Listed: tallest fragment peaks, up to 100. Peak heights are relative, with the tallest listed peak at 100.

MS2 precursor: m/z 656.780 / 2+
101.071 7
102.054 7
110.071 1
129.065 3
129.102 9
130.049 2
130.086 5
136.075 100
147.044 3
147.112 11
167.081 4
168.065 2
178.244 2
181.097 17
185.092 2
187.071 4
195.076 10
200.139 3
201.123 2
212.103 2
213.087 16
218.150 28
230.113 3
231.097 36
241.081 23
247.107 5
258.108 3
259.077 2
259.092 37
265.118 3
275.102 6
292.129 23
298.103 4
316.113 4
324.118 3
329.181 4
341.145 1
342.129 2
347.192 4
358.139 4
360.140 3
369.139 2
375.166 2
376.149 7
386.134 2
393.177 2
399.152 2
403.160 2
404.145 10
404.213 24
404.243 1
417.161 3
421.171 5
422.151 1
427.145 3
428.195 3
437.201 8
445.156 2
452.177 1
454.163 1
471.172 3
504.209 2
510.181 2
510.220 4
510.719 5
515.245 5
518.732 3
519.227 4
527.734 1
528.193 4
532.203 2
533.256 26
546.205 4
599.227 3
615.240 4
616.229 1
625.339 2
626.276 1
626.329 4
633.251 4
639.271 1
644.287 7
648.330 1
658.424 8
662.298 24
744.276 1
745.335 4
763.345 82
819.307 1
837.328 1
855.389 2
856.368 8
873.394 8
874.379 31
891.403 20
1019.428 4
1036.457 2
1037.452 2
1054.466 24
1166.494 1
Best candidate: EEYQTEEGEAK
Est. probability: 0.99
Also possible: none found
PTMs: none; Theoretical neutral mass: 1311.5467 Da; Share of listed intensity explained: 78%; Protein's organism: Prevotella intermedia; Neutral mass: 1311.545 Da; Order taken from the database: none
Peak annotations:
imm Y 136.075
y7 763.345
b2 259.092
a2 231.097
y8-NH3 874.379
y2 218.150
y5 533.256
y6 662.298
y4 404.213
y9 1054.466
b2-H2O 241.081
internal YQ 292.129
y8 891.403
y1 147.112
b3-H2O 404.145
y1-H2O 129.102
y8-H2O 873.394
y8-H2O++ 437.201
y6-H2O 644.287
a1 102.054
imm Q 101.071
y5-H2O 515.245
y1-NH3 130.086
internal EYQ 421.171
y3-H2O 329.181
y7-H2O 745.335
internal EG 187.071
y9-NH3++ 519.227
y3 347.192
b5-H2O 633.251
internal EEG-H2O 298.103
internal EEG 316.113
internal GEA 258.108
y9-H2O++ 518.732
y2-H2O 200.139
internal QT 230.113
internal TEE 360.140
internal TEEG 417.161
b4-H2O 532.203
internal TEE-H2O 342.129
internal QT-H2O 212.103
internal YQT-H2O 375.166
y2-NH3 201.123
internal YQT 393.177
internal EYQ-H2O 403.160
y9-H2O M+1 1037.452
y9-H2O 1036.457
internal EEGE 445.156
b3 422.151
y9++ 527.734

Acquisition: The sample under study is from Prevotella intermedia ATCC 25611 = DSM 20706. Recorded for this sample: strain: ATCC 25611; medium: brain-heart infusion and tryptic soy broth with hemin, vitamin K and cysteine; time: 24 h growth. Protein cleavage by trypsin. Data acquired on Orbitrap Fusion Lumos.